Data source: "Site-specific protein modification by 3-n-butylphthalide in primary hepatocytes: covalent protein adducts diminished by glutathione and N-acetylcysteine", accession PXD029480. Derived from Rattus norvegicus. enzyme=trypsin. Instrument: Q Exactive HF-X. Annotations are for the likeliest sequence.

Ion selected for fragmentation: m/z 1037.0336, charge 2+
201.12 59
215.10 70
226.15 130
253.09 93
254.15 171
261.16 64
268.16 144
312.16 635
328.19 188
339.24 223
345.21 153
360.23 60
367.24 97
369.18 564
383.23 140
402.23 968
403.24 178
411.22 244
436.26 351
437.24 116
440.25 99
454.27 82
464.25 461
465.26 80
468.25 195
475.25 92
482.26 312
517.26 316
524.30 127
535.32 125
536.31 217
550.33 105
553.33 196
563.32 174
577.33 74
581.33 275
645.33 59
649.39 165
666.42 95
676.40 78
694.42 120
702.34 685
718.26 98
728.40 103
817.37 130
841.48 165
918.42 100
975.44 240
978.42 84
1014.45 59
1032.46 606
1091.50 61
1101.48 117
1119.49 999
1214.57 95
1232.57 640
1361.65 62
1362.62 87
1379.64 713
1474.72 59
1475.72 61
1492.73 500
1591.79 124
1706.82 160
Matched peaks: 345.21 [y3 +PTK]; 402.23 [y4 +G]; 517.26 [y5 +D]; 645.33 [y6 +Q]; 702.34 [y7 +G]; 817.37 [y8 +D]; 918.42 [y9 +T]; 975.44 [y10 +G]; 1032.46 [y11 +G]; 1119.49 [y12 +S]; 1232.57 [y13 +L]; 1379.64 [y14 +F]; 1492.73 [y15 +L]; 1591.79 [y16 +V]; 1706.82 [y17 +D]; 367.24 [b4]; 482.26 [b5 +D]; 581.33 [b6 +V]; 694.42 [b7 +L]; 841.48 [b8 +F]; 328.19 [y3-NH3]; 1014.45 [y11-H2O]; 1101.48 [y12-H2O]; 1214.57 [y13-H2O]; 1361.65 [y14-H2O]; 1362.62 [y14-NH3]; 1474.72 [y15-H2O]; 1475.72 [y15-NH3]; 464.25 [b5-H2O]; 563.32 [b6-H2O]; 676.40 [b7-H2O]; 339.24 [a4]; 553.33 [a6]; 666.42 [a7]; 254.15 [int GPV]; 261.16 [int LF]; 360.23 [int VLF]; 411.22 [int PVDV]
Best candidate: LGPVDVLFLSGGTDGQDGPTK
Chance of being right: 0.99
Formula: C91H145N23O32; Theoretical neutral mass: 2072.0426 Da; Bond coverage: 15 of 20; Taxon: Rattus norvegicus; Measured neutral mass: 2072.053 Da; Termini: one end was not made by the enzyme